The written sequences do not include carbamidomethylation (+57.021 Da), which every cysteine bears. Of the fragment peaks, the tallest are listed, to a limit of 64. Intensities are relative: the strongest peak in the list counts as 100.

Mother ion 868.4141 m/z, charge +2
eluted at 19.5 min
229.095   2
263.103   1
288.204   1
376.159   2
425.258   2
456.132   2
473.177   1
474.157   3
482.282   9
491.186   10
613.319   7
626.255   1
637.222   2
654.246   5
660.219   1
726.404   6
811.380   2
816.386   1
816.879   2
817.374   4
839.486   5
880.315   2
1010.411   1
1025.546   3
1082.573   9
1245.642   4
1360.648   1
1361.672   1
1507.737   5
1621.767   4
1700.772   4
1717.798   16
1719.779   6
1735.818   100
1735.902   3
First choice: NNFDYGGEILMGHLR (confidence 0.99)
Mods: none | Molecular formula: C76H114N22O23S | Theoretical neutral mass: 1734.8148 Da | Explained intensity: 82% | Bond coverage: 12 of 14 | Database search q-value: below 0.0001 | Organism: Akkermansia muciniphila | Stretches of unproven order: G7-E8, L14-R15
Fragment matches:
mz,ion
288.204,y2
425.258,y3
482.282,y4
613.319,y5
726.404,y6
839.486,y7
1025.546,y9
1082.573,y10
1245.642,y11
1360.648,y12
1507.737,y13
1621.767,y14
811.380,y14++
229.095,b2
376.159,b3
491.186,b4
654.246,b5
1010.411,b9
473.177,b4-H2O
474.157,b4-NH3
637.222,b5-NH3
880.315,b8-NH3
626.255,a5
1735.818,prec

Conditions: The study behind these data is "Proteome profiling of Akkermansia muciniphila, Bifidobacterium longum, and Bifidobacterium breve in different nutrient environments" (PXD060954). Sample from Akkermansia muciniphila ATCC BAA-835. The sample: strain: ATCC BAA-835; treatment: monoculture; medium: BHI base medium; material: cell pellet; time: 24 h. enzyme=trypsin. The instrument used was timsTOF Pro.